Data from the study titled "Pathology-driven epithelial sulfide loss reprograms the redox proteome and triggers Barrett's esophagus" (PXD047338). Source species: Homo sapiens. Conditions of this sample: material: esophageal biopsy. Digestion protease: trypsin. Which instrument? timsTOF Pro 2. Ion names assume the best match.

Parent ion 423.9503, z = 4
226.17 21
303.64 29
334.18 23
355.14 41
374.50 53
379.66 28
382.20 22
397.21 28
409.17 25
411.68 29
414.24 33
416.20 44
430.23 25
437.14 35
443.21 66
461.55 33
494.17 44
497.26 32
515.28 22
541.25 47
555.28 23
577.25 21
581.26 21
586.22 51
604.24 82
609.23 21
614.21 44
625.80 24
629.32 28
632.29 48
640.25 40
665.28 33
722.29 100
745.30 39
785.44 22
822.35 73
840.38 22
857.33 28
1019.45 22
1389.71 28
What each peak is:
430.23,y_4
640.25,y_6
840.38,y_8
625.80,y_12++
443.21,b_4
822.35,y_8-H2O
411.68,y_8-H2O++
Peptide: VDVEVPDVSLEGPEGK, carrying an aluminium ion in place of three protons (+23.958 Da) at an undetermined site - low, 40%
Observed mass: 1691.772 Da